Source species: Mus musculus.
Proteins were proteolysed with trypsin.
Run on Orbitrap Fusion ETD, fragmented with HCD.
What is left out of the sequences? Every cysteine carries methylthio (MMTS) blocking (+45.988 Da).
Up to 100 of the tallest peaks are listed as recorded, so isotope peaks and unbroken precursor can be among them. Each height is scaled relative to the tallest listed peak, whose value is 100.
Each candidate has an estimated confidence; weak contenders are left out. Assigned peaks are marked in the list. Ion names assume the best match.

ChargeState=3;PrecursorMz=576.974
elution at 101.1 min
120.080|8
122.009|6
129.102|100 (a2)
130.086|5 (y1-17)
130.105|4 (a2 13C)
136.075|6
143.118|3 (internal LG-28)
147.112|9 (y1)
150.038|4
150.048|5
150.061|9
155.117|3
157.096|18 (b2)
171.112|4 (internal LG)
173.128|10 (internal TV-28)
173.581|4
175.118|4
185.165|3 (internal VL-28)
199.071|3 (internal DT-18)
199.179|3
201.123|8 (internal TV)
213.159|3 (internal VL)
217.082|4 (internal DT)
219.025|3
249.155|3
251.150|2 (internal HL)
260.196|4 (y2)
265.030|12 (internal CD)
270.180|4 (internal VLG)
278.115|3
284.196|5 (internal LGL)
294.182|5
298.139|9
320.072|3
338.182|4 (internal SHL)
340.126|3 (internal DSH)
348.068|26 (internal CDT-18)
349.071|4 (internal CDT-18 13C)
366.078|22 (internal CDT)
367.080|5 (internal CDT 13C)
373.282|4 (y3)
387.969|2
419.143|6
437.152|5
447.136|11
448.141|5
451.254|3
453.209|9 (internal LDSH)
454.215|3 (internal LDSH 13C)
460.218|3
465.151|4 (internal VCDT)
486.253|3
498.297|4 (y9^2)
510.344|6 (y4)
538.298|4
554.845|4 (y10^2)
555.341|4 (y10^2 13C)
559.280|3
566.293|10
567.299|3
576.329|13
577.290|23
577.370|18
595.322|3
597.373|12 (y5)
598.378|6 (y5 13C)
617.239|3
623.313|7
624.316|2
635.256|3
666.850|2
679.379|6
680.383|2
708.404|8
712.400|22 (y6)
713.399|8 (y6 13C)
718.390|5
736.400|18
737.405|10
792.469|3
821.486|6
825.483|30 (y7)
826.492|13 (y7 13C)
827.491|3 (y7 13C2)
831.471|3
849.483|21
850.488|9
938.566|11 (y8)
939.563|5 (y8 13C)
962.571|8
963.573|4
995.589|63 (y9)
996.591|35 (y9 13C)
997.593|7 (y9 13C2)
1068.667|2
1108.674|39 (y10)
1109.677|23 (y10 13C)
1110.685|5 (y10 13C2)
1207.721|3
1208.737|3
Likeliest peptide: GVCDTVLGLLDSHLIK (0.99)
Theoretical neutral mass: 1727.8950 Da | Matched intensity: 65% | Bonds covered: 11 of 15 | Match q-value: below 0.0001 | From protein: 14-3-3 protein sigma (Sfn, O70456) | Taxon: Mus musculus